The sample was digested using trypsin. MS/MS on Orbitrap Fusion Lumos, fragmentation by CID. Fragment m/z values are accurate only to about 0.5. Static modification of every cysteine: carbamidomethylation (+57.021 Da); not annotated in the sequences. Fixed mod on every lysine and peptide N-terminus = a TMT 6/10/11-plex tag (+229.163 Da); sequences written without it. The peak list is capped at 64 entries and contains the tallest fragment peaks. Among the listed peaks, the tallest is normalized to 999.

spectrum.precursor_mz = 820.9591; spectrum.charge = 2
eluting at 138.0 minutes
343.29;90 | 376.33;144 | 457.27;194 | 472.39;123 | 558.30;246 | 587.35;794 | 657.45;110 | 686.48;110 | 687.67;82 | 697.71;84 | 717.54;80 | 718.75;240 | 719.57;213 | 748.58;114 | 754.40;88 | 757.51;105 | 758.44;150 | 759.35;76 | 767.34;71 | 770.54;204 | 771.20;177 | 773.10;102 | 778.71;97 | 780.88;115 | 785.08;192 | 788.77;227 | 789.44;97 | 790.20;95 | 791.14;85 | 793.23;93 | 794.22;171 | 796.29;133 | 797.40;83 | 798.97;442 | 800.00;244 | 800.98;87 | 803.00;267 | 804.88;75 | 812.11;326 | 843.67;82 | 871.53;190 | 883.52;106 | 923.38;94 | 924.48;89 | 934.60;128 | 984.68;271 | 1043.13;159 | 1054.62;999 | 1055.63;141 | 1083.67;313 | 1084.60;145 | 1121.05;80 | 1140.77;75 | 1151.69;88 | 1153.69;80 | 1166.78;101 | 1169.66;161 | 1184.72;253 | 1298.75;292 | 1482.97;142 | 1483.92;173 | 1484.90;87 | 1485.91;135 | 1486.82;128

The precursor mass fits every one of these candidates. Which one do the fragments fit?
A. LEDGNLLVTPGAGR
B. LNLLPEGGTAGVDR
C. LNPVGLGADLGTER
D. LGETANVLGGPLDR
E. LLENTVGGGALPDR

Choice A (LEDGNLLVTPGAGR).

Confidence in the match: confident
Peak assignments: 457.27 = y_5 | 558.30 = y_6 +T | 657.45 = y_7 +V | 770.54 = y_8 +L | 883.52 = y_9 +L | 1054.62 = y_11 +GN | 1169.66 = y_12 +D | 1298.75 = y_13 +E | 343.29 = b_1 +L | 472.39 = b_2 +E | 587.35 = b_3 +D | 758.44 = b_5 +GN | 871.53 = b_6 +L | 984.68 = b_7 +L | 1083.67 = b_8 +V | 1184.72 = b_9 +T | 1151.69 = y_12-H2O | 1166.78 = b_9-H2O | 812.11 = prec-H2O++ | 759.35 = b_5 13C | 1055.63 = y_11 13C | 1084.60 = b_8 13C